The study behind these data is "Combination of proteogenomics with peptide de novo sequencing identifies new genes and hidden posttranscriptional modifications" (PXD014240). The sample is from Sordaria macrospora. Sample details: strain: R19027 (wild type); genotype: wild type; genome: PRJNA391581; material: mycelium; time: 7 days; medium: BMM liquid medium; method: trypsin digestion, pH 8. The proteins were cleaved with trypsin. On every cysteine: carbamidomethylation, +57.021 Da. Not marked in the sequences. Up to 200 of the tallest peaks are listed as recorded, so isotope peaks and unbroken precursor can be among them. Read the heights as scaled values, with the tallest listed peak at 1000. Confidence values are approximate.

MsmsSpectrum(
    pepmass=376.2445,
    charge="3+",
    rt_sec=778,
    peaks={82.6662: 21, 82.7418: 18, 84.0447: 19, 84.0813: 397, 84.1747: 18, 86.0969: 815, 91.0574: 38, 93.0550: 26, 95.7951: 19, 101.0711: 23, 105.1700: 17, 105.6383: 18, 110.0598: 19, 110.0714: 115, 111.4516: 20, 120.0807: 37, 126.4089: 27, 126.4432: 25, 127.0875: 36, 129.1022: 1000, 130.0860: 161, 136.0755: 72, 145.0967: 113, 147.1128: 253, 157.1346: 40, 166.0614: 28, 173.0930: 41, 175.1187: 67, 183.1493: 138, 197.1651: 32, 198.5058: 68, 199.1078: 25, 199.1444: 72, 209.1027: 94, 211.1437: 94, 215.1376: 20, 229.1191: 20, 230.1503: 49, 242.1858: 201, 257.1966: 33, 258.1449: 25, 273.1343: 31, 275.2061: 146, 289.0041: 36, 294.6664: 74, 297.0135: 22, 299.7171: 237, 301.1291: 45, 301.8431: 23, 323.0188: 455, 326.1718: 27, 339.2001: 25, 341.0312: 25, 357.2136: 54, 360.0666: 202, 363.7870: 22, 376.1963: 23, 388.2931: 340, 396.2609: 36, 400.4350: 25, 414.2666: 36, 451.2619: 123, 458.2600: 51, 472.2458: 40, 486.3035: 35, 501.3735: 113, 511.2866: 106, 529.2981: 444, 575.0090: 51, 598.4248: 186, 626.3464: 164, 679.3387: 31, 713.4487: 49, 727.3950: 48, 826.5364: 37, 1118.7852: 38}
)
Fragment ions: 84.0813 = immonium K-NH3; 86.0969 = immonium L/I; 129.1022 = y1-H2O; 130.0860 = y1-NH3; 145.0967 = a2; 147.1128 = y1; 173.0930 = b2; 183.1493 = int. PI-CO; 211.1437 = int. PI; 229.1191 = int. LD; 230.1503 = int. TK; 242.1858 = int. KL; 257.1966 = y2-H2O; 275.2061 = y2; 299.7171 = y5^2+; 326.1718 = int. LDP; 357.2136 = int. KLD; 388.2931 = y3; 396.2609 = b4-H2O; 414.2666 = b4; 458.2600 = int. TKLD; 501.3735 = y4; 511.2866 = b5-H2O; 529.2981 = b5; 598.4248 = y5; 626.3464 = b6; 713.4487 = y6; 826.5364 = y7
Best candidate: ATKLDPILKK
How sure: 99%
PTMs: none
Molecular formula: C52H95N13O14
Monoisotopic mass: 1125.7121 Da
Error: -0.4 ppm
Matched intensity: 69%
Cleavages seen: 8 of 9
Measured neutral mass: 1125.712 Da